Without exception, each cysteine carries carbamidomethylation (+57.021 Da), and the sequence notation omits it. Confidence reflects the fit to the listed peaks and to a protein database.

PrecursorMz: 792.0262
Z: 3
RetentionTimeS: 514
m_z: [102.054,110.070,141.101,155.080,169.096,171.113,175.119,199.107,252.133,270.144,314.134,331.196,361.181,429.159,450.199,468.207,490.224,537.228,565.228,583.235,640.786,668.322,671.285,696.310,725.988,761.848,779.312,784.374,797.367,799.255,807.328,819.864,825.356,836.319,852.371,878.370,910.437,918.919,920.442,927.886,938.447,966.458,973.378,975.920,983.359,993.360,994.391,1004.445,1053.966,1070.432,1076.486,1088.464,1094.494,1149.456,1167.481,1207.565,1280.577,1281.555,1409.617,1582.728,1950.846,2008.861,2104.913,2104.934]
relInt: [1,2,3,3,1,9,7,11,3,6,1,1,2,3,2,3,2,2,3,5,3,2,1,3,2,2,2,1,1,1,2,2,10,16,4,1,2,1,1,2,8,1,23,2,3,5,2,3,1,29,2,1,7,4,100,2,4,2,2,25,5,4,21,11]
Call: TPAPGPSEDLELPPHGCEEADR (confident, 99%)
Theoretical neutral mass: 2373.0543 Da
Precursor error: +1.0 ppm
Intensity explained: 72%
Cleavages seen: 14 of 21
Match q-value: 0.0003
Peak labels:
102.054 imm. E
110.070 imm. H
141.101 internal-PA-CO
155.080 internal-PG
169.096 internal-PA
171.113 a2
175.119 y1
199.107 b2
252.133 b3-H2O
270.144 b3
314.134 internal-PSE
361.181 y3
429.159 internal-PSED
468.207 internal-PGPSE
490.224 y4
583.235 internal-PGPSED
640.786 y11 2+
671.285 internal-PSEDLE
696.310 y12-H2O 2+
725.988 y20 3+
761.848 y13 2+
836.319 y7
852.371 b9
973.378 y8
975.920 y17 2+
1004.445 y18 2+
1070.432 y9
1076.486 b11-H2O
1094.494 b11
1149.456 y10-H2O
1167.481 y10
1207.565 b12
1280.577 y11
1409.617 y12
1950.846 y17
2104.934 y19

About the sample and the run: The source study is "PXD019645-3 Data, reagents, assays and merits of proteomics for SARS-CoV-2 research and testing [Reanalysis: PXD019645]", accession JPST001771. Experimental condition: material: cells. The protease here was trypsin. The measurements were made on Orbitrap Fusion Lumos.